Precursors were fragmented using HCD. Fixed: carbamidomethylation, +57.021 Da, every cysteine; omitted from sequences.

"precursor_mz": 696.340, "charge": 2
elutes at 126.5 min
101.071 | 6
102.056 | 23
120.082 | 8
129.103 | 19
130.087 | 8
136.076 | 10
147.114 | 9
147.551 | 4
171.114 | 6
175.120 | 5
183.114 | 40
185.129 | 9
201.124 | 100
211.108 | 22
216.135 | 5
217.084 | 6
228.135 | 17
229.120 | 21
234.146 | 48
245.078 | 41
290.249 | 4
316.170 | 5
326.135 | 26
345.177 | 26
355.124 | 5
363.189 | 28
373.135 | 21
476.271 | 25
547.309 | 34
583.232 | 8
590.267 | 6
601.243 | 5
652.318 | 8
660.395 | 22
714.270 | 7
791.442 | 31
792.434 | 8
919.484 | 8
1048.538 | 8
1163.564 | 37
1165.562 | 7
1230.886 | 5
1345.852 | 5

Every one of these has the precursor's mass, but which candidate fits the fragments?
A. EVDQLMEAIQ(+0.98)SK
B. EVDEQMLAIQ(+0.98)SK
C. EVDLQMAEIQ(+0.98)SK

Option B. Matches (b and y ions) = 8 for A, 12 for B and 7 for C.

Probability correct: 99%
Peak annotations: y(1) (147.114), y(2) (234.146), y(3) (363.189), y(4) (476.271), y(5) (547.309), y(6) (660.395), y(7) (791.442), y(8) (919.484), y(9) (1048.538), y(10) (1163.564), b(2) (229.120), b(5) (601.243), y(1)-H2O (129.103), y(1)-NH3 (130.087), y(2)-H2O (216.135), y(3)-H2O (345.177), b(2)-H2O (211.108), b(3)-H2O (326.135), b(5)-H2O (583.232), b(6)-H2O (714.270), a(1) (102.056), a(2) (201.124), internal LA (185.129), internal Q(+0.98)S (217.084), internal DE (245.078), internal MLA (316.170), internal DEQ-H2O (355.124), internal DEQ (373.135), imm. Q (101.071)